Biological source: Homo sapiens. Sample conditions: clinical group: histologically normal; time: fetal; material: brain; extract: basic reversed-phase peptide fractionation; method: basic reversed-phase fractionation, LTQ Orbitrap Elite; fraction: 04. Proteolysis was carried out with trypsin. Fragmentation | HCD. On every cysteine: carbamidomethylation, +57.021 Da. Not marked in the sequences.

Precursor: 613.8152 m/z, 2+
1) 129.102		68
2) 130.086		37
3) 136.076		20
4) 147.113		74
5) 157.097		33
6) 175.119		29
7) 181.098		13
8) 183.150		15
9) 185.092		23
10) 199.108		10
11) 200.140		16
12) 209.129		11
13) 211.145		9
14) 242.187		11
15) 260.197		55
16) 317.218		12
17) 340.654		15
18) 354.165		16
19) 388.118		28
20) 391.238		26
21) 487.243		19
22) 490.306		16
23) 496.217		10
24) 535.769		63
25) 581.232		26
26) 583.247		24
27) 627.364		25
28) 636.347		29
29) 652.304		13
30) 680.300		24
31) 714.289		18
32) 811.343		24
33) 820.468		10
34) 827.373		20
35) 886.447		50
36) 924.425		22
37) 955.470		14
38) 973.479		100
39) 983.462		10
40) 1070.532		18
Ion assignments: 129.102 [a1], 130.086 [y1-NH3], 147.113 [y1], 157.097 [b1], 185.092 [PS internal], 242.187 [y2-H2O], 260.197 [y2], 391.238 [y3], 487.243 [y9^2], 490.306 [y4], 535.769 [y10^2], 581.232 [PSGSDH internal], 627.364 [y5], 886.447 [y8], 955.470 [y9-H2O], 973.479 [y9], 1070.532 [y10]
Peptide candidates:
#1 [+43.0058]-LPSGSDHVMLK [very high]
Theoretical neutral mass: 1225.6125 Da | Error: +2.7 ppm | Intensity explained: 62% | Cleavages seen: 8 of 10 | Protein match: Neural cell adhesion molecule 1 (NCAM1, P13591) | Stretches of unproven order: G4-D6